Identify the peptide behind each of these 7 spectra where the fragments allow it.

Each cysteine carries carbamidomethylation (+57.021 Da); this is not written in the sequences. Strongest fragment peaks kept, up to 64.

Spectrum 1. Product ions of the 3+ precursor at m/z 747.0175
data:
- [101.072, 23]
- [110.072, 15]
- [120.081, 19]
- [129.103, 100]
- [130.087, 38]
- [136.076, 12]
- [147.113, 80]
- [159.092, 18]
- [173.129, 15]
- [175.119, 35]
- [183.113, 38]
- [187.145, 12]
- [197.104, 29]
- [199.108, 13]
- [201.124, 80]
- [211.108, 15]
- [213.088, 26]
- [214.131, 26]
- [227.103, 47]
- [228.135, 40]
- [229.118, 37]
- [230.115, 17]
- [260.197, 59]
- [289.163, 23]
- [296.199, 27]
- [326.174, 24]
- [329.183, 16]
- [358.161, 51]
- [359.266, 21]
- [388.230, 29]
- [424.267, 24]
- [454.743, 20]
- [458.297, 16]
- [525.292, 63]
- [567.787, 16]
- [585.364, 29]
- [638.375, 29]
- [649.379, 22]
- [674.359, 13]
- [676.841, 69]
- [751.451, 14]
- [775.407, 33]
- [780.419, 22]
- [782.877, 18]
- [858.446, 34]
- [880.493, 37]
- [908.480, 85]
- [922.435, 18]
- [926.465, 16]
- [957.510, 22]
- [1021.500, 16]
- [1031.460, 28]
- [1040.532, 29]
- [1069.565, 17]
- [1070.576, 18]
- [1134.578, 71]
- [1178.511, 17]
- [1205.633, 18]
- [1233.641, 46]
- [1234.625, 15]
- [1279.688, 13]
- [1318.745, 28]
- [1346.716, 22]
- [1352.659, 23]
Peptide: LNTQGCPDPSQCELLHVNR isolated at M+1 98%
Modified residues: only the fixed ones | Bond coverage: 12 of 18 | Taxon: Neurospora crassa | Precursor neutral mass: 2238.031 Da (M+1 peak)
Peaks accounted for: y11++ (676.84), y4 (525.29), b2 (228.14), y7 (880.49), y1 (175.12), y3 (388.23), y5 (638.38), y8 (1040.53), Q immonium (101.07), y11 (1352.66), y2 (289.16), y13++ (782.88), b3 (329.18), b2-NH3 (211.11), H immonium (110.07), y6 (751.45)

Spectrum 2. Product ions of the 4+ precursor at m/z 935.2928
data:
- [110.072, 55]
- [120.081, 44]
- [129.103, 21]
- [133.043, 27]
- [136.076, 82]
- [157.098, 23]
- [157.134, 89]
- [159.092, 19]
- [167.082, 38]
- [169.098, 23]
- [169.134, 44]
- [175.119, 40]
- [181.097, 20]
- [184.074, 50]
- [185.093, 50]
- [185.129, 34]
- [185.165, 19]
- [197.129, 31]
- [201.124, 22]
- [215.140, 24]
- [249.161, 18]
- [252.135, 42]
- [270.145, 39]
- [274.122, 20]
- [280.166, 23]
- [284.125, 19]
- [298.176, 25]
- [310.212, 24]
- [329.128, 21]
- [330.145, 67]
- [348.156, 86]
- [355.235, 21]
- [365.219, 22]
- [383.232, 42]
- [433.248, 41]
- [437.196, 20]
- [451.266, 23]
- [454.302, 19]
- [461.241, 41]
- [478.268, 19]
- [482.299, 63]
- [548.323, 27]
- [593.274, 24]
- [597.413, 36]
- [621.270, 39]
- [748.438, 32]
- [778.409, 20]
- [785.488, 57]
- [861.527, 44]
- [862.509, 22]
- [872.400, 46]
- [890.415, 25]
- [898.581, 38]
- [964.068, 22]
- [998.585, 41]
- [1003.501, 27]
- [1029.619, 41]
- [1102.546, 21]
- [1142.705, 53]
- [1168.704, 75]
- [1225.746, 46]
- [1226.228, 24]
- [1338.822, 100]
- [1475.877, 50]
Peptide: ALPSYLCPATLVIPTVLHSLIHPVLMLSTPLVLR isolated at M+3 90%
Modified residues: only the fixed ones | Bond coverage: 10 of 33 | Taxon: Neurospora crassa | Precursor neutral mass: 3737.142 Da (M+3 peak)
Peaks accounted for: y12 (1338.82), a2 (157.13), internal-PSY (348.16), Y immonium (136.08), y21++ (1168.70), internal-PSY-H2O (330.15), internal-PATLV (482.30), y7 (785.49), H immonium (110.07), y10 (1142.71), y13 (1475.88), internal-PAT-H2O (252.14), internal-PATL (383.23), y9 (1029.62), internal-LPSY (461.24), y1 (175.12), internal-PAT (270.15), internal-PSYLC (621.27), y8 (898.58), y5 (597.41), b2 (185.13), internal-PTVLH (548.32), C(cam) immonium (133.04), internal-LPS (298.18), internal-VIP (310.21), internal-TVLH (451.27), internal-LPS-H2O (280.17), internal-CPA (329.13)

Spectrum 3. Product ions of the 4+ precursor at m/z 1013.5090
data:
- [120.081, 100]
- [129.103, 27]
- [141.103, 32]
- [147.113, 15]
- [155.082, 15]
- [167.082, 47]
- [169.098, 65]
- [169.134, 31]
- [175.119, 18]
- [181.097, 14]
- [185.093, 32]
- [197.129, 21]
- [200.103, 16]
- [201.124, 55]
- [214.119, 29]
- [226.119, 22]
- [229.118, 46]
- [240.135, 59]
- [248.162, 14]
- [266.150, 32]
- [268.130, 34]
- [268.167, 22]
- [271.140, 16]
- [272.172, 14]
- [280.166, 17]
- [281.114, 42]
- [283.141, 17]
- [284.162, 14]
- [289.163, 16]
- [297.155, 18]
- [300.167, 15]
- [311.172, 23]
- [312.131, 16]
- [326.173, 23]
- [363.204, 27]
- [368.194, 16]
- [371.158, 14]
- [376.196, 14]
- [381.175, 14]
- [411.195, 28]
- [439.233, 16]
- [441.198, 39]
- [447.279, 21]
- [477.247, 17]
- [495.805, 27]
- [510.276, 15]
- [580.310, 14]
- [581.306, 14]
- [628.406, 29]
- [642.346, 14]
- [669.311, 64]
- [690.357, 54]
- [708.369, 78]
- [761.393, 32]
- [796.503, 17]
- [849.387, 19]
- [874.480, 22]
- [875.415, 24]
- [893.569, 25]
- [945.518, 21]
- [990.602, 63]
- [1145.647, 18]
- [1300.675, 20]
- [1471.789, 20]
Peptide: VNS(+79.97)QPTVPVEDLDPSTPGPEPFSHPLVAAPPPAPAVITK isolated at M+2 55%; alternatively VNSQPTVPVEDLDPST(+79.97)PGPEPFSHPLVAAPPPAPAVITK isolated at M+2 15%; alternatively VNSQPT(+79.97)VPVEDLDPSTPGPEPFSHPLVAAPPPAPAVITK isolated at M+2 15%; alternatively VNSQPTVPVEDLDPS(+79.97)TPGPEPFSHPLVAAPPPAPAVITK isolated at M+2 5%
The fragments leave the site open.
Taxon: Neurospora crassa | Precursor neutral mass: 4050.007 Da (M+2 peak)
Peaks accounted for (top candidate): F immonium (120.08), b7-H3PO4 (708.37), internal-PVEDLD (669.31), y10 (990.60), internal-AAP (240.14), internal-PVED (441.20), internal-APP (266.15), b2 (214.12), y6 (628.41), y1-H2O (129.10), internal-APPP (363.20), y10++ (495.81), internal-PVE (326.17), internal-PAV (268.17), y9++ (447.28), y23++ (1145.65), b3-H3PO4 (283.14), y8 (796.50), y1 (147.11), y2 (248.16)

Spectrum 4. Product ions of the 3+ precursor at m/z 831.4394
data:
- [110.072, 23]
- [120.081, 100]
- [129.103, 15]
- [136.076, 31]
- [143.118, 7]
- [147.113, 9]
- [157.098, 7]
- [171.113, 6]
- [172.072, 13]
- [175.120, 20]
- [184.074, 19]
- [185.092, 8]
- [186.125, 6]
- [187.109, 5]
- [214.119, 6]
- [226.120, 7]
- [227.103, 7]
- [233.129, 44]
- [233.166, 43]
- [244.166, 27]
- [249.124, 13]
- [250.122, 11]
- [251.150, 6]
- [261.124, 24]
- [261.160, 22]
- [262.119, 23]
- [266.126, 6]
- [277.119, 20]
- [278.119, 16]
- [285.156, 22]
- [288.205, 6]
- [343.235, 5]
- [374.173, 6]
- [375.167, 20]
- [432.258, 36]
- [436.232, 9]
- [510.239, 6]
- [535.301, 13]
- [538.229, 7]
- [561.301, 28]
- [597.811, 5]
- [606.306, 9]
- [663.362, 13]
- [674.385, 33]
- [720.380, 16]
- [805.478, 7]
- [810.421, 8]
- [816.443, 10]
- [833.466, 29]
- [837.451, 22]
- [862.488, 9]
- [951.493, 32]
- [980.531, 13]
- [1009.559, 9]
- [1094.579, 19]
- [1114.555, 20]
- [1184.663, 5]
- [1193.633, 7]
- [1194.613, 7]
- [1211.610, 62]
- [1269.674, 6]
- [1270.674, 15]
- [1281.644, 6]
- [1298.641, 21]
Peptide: NGLLHQGIFNVSPYNYLEGSIR isolated at M+1 90%
Modified residues: none | Bond coverage: 18 of 21 | Taxon: Neurospora crassa | Precursor neutral mass: 2491.296 Da (M+1 peak)
Peaks accounted for: F immonium (120.08), y10 (1211.61), internal-PY-CO (233.13), internal-IF-CO (233.17), y4 (432.26), y6 (674.39), y8 (951.49), Y immonium (136.08), b8 (833.47), y5 (561.30), internal-PY (261.12), internal-FN (262.12), H immonium (110.07), internal-IF (261.16), y7 (837.45), b3 (285.16), y11 (1298.64), y1 (175.12), y9 (1114.56), internal-PYN (375.17), b10 (1094.58), b7 (720.38), b5 (535.30), b9 (980.53), b6 (663.36), b2 (172.07), b8-NH3 (816.44), internal-LHQG (436.23), y10++ (606.31), internal-SP (185.09), internal-PYNY (538.23), internal-GL-CO (143.12), internal-SP-CO (157.10), internal-GL (171.11), internal-LH (251.15), internal-HQ (266.13), y2 (288.21), internal-NV (214.12), internal-NV-CO (186.13), internal-VS (187.11)

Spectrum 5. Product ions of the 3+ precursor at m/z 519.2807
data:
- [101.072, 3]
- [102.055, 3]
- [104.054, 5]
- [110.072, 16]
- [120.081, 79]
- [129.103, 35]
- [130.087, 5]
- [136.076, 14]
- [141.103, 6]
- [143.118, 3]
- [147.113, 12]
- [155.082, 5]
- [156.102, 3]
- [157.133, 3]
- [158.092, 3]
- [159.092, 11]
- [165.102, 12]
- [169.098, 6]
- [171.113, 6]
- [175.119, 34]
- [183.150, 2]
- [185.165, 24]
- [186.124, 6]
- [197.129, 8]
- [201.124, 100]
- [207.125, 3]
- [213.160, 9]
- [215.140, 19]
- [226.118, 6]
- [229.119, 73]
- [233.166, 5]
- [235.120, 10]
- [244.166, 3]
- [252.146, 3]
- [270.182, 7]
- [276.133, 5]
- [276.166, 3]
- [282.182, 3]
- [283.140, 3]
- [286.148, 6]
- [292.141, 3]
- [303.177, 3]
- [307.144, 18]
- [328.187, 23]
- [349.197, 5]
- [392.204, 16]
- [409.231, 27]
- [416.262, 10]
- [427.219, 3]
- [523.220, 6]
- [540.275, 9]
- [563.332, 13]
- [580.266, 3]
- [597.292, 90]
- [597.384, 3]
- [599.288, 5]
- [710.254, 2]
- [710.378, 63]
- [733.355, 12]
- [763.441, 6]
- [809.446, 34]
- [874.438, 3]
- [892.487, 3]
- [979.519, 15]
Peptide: FQNGKSESLFLQR isolated at M+2 85%; alternatively FQN(+0.98)GKSESLFLQR isolated at M+1 10%
Deamidation and a 13C precursor both add about 1 Da.
Modified residues: none | Bond coverage: 8 of 12 | Taxon: Neurospora crassa | Precursor neutral mass: 1554.820 Da (M+2 peak)
Peaks accounted for (top candidate): F immonium (120.08), y1 (175.12), y8 (979.52), y4 (563.33), y3 (416.26), y2-NH3 (286.15), y6 (763.44), b2 (276.13), y7 (892.49), y2 (303.18), Q immonium (101.07), y1-NH3 (158.09), E immonium (102.06)

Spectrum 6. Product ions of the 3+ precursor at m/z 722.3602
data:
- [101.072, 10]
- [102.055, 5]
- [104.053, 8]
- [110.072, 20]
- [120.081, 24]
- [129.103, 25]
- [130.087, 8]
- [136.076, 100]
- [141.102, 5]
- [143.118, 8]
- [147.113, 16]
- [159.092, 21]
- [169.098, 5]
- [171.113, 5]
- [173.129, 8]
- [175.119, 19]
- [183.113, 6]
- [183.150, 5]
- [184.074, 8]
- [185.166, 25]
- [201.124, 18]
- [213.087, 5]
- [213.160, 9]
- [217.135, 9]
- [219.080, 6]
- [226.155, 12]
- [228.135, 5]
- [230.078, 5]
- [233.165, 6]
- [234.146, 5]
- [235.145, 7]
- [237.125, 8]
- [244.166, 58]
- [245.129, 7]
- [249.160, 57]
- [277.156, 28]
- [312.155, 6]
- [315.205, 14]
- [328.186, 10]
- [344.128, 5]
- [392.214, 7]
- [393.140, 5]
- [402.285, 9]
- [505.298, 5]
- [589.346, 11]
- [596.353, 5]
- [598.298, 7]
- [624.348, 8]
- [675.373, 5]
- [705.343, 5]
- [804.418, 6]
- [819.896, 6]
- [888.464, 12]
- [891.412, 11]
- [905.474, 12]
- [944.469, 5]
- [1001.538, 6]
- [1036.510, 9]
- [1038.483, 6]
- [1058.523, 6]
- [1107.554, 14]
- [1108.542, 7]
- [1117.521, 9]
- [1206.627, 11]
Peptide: LYVTYNDVHNLCQEVAPK isolated at M+2 85%
Modified residues: only the fixed ones | Bond coverage: 8 of 17 | Taxon: Neurospora crassa | Precursor neutral mass: 2164.059 Da (M+2 peak)
Peaks accounted for: Y immonium (136.08), y2 (244.17), a2 (249.16), b2 (277.16), y1-H2O (129.10), H immonium (110.07), internal-VT (201.12), y1 (147.11), y3 (315.21), y2-H2O (226.16), Q immonium (101.07), internal-VT-CO (173.13), internal-VA-CO (143.12), y1-NH3 (130.09), y10++ (598.30), y9 (1058.52), internal-VT-H2O (183.11), internal-ND (230.08), E immonium (102.06), internal-AP-CO (141.10), internal-AP (169.10), y8 (944.47), y12++ (705.34), internal-YND (393.14), internal-NL (228.14), internal-VA (171.11)

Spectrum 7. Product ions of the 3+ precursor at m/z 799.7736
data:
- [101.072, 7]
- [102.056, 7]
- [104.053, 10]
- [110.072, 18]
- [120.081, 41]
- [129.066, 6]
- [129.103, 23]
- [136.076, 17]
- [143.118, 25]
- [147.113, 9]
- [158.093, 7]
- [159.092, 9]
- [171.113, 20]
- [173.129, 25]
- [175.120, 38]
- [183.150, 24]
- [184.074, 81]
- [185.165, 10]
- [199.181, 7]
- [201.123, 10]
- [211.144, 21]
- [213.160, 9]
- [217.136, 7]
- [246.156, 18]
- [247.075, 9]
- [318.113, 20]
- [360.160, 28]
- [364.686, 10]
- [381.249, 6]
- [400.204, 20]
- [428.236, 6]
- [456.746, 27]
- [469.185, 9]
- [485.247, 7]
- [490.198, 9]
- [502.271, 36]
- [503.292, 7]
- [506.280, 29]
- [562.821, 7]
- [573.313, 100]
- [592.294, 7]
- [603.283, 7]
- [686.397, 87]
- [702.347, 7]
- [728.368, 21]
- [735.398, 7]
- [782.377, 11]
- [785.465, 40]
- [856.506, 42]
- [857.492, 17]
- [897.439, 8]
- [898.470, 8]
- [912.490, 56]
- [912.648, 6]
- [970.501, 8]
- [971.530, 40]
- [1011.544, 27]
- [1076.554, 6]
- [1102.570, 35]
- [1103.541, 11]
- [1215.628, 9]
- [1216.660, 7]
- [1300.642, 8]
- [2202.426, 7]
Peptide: AVPIVEAM(+15.99)AALVIMDAVLAQQAR isolated at M+1 95%
Modified residues: oxidation on M8 | Bond coverage: 12 of 22 | Taxon: Neurospora crassa | Precursor neutral mass: 2396.299 Da (M+1 peak)
Peaks accounted for: y5 (573.31), y6 (686.40), y8 (856.51), y9 (971.53), y7 (785.47), y1 (175.12), y4 (502.27), y10 (1102.57), internal-IMD (360.16), a2 (143.12), internal-PI-CO (183.15), internal-PI (211.14), b2 (171.11), internal-MDA (318.11), y2 (246.16), internal-IV-CO (185.17), M immonium (104.05), internal-IV (213.16), internal-MD (247.08), b9 (898.47), y1-NH3 (158.09), y4-NH3 (485.25), Q immonium (101.07), E immonium (102.06), b4 (381.25)

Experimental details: The sample analysed here came from Neurospora crassa. Proteins were subjected to digestion with trypsin. Instrument used: Q Exactive.